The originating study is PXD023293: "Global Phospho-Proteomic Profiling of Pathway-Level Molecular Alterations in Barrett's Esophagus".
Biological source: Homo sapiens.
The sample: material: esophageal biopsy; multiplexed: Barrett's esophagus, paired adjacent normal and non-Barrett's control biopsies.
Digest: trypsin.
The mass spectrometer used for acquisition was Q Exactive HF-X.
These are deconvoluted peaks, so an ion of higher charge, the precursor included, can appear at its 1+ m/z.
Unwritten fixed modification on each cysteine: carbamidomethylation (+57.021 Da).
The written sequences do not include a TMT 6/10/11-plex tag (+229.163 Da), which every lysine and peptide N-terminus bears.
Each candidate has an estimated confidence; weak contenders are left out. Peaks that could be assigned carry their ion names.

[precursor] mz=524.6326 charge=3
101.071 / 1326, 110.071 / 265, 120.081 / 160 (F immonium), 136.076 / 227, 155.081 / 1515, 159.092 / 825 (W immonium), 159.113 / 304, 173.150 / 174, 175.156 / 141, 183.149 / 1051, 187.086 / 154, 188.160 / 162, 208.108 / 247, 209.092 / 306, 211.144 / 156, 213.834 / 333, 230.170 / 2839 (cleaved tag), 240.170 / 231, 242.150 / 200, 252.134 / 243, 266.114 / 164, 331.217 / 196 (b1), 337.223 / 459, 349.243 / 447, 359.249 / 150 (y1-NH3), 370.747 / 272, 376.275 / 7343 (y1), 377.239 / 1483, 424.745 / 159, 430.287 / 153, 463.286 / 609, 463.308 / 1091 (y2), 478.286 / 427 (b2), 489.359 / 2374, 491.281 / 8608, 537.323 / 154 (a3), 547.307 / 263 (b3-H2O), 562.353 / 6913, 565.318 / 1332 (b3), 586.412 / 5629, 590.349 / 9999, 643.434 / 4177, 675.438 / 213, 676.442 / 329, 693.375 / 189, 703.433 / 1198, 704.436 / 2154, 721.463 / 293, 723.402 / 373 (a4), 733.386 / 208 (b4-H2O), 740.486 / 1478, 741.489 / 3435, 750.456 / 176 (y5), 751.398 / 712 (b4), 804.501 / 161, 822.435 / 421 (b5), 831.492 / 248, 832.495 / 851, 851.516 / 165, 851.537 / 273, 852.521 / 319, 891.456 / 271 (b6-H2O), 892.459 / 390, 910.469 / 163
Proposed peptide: TFSWASVTSK - 0.99
PTMs: only the fixed ones
Elemental formula: C67[13C]8H116N14[15N]2O20
Calculated monoisotopic mass: 1570.8761 Da
Precursor error: -0.1 ppm
Intensity explained: 22%
Bond coverage: 7 of 9
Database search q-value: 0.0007
From protein: Ras GTPase-activating protein-binding protein 1 (G3BP1, Q13283)
Protein positions: 248-257
Species: Homo sapiens
Neutral mass: 1570.876 Da
Stretches of unproven order: S6-T8